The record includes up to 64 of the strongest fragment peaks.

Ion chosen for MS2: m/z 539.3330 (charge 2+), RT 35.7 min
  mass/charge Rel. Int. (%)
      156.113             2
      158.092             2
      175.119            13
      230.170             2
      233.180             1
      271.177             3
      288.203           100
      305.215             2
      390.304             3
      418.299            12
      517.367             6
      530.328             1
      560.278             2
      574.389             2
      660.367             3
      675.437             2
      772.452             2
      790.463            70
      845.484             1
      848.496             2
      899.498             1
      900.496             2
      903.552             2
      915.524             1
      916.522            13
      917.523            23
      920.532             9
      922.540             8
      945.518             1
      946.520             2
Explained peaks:
| m/z | ion |
|---|---|
| 175.119 | y(1) +R |
| 288.203 | y(2) +I |
| 660.367 | y(6) |
| 418.299 | b(1) +[TMTpro]-I |
| 517.367 | b(2) +V |
| 574.389 | b(3) +G |
| 675.437 | b(4) +T |
| 790.463 | b(5) +D |
| 903.552 | b(6) +I |
| 158.092 | y(1)-NH3 |
| 271.177 | y(2)-NH3 |
| 772.452 | b(5)-H2O |
| 390.304 | a(1) |
| 530.328 | precursor-H2O^2 |
| 305.215 | tag ion |
Top hit: [TMTpro]-IVGTDIR
Estimated confidence: high, 99%
PTMs: a TMTpro tag on the N-terminus
Molecular formula: C41[13C]7H85N11[15N]2O14
Calculated mass: 1076.6514 Da
Matched intensity: 76%
Backbone bonds with an ion: 6 of 6
Protein match: E3 ubiquitin-protein ligase RNF123 (Rnf123, Q5XPI3)
Location: 913-919
Organism: Mus musculus
Order not fixed by the main ion series: none

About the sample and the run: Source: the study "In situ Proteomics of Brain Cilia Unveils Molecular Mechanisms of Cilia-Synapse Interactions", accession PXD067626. Sample from Mus musculus. The sample: extract: streptavidin-enriched biotinylated proteins; fraction: fraction 5. The peptides result from digestion with trypsin. The experiment used HCD for fragmentation.